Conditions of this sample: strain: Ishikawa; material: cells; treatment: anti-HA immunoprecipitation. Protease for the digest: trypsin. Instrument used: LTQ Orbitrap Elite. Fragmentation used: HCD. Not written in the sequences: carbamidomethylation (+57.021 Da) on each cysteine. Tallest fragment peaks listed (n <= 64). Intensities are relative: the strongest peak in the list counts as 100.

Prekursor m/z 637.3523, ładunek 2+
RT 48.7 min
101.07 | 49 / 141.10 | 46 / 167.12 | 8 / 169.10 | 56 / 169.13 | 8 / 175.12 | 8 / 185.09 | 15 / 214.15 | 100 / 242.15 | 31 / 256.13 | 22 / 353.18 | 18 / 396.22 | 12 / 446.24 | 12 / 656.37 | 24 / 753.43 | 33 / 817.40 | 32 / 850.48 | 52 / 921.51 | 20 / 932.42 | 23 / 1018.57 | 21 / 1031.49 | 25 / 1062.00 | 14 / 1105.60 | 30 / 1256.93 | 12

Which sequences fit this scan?
APSPAPPPLPSSR - firm

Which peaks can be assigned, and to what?
b2 at 169.10 | y8 at 850.48 | a2 at 141.10 | y7 at 753.43 | y11 at 1105.60 | y6 at 656.37 | b3 at 256.13 | y10 at 1018.57 | y9 at 921.51 | b4 at 353.18 | internal PS at 185.09 | y4 at 446.24 | y1 at 175.12